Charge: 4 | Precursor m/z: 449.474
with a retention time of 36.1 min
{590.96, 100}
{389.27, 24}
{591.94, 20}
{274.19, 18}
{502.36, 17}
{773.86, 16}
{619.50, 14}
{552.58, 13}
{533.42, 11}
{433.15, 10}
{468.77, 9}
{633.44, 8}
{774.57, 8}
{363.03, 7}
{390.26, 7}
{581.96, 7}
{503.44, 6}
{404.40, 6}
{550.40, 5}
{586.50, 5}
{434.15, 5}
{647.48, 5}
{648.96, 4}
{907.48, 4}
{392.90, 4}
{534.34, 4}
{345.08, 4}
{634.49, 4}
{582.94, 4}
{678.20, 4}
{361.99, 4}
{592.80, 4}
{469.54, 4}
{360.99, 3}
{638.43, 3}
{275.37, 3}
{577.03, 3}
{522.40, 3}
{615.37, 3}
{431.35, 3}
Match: RQQHQEEEDILDVR [firm, 99%]
PTMs: none
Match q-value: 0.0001
From protein: G patch domain-containing protein 4 (GPATCH4, Q5T3I0)
Residues: 382-395
Precursor neutral mass: 1793.867 Da
Stretches of unproven order: R1-E7, V13-R14
Explained peaks: 274.19 [y2], 389.27 [y3], 502.36 [y4], 615.37 [y5], 468.77 [b7²⁺], 533.42 [b8²⁺], 590.96 [b9²⁺], 647.48 [b10²⁺], 390.26 [y3 iso1], 503.44 [y4 iso1]

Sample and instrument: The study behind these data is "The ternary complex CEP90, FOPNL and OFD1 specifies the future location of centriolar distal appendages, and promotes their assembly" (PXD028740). Sample species: Homo sapiens. Experimental condition: strain: HEK293 Flp-In T-REx; material: centrosome-nucleus complexes; extract: streptavidin pull-down (BioID). The digestion used trypsin. Run on Orbitrap Fusion, fragmented with CID. Low-resolution MS/MS; allow 0.5 m/z on fragment masses.